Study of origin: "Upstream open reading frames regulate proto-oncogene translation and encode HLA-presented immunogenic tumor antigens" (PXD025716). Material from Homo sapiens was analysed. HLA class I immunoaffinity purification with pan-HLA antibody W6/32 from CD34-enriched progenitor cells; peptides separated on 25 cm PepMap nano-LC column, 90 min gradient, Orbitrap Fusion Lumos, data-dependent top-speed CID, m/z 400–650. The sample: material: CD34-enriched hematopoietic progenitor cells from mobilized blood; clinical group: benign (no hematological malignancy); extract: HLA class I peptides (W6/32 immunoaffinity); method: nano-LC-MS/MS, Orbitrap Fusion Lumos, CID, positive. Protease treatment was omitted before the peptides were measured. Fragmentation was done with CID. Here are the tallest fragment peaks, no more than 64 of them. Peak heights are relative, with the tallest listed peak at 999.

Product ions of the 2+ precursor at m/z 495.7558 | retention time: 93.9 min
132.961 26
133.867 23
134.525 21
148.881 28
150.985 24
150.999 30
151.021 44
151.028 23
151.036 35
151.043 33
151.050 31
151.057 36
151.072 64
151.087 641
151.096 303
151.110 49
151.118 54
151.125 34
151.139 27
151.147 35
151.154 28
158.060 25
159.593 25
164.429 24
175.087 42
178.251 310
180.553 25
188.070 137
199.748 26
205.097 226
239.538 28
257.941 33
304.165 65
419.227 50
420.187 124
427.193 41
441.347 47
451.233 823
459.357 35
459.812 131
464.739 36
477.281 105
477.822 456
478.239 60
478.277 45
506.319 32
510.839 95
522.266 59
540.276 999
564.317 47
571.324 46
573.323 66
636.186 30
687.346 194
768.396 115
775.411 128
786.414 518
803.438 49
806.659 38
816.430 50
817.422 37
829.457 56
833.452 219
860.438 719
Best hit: GSAPNLFVW
Certainty: very strong
Chemical formula: C48H67N11O12 | Calculated mass: 989.4971 Da | Mass error: -0.0 ppm | Intensity explained: 41% | Backbone bonds with an ion: 5 of 8 | Taxon: Homo sapiens | Measured neutral mass: 989.497 Da
Peak annotations: {"y1+": 205.097, "y2+": 304.165, "b5+": 427.193, "y3+": 451.233, "b6-H2O+": 522.266, "b6+": 540.276, "y4+": 564.317, "internal-PNLFV": 571.324, "b7+": 687.346, "b8-H2O+": 768.396, "y6+": 775.411, "b8+": 786.414}